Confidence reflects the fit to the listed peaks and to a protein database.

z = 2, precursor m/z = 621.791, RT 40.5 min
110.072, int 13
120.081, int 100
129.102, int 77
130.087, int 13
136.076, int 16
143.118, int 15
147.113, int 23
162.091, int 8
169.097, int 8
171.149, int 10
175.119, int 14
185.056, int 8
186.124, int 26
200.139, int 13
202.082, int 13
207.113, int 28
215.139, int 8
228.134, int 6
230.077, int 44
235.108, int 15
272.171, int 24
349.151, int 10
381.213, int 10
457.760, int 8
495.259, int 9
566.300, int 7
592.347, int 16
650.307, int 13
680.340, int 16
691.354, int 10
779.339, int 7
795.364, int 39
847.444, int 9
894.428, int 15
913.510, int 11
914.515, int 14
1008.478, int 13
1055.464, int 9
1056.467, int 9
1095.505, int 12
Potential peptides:
#1 FSNVDNANSFK | 0.99
Modified residues: none
Elemental formula: C54H79N15O19
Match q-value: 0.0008
Protein's organism: Tenebrio molitor
Neutral mass: 1241.567 Da
Assignments: {"120.08": "immonium F", "129.10": "y1-H2O", "130.09": "y1-NH3", "147.11": "y1", "202.08": "internal SN", "207.11": "a2", "230.08": "internal DN", "235.11": "b2", "349.15": "b3", "381.21": "y3", "495.26": "y4", "566.30": "y5", "680.34": "y6", "795.36": "y7", "894.43": "y8", "1008.48": "y9", "1095.51": "y10"}

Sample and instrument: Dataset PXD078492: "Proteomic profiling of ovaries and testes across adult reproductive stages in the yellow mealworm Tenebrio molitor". In terms of species, the sample is from Tenebrio molitor. Conditions of this sample: material: ovary; time: 1 days post-eclosion. Protein digestion was performed with trypsin. Data were collected with HCD fragmentation on Q Exactive HF.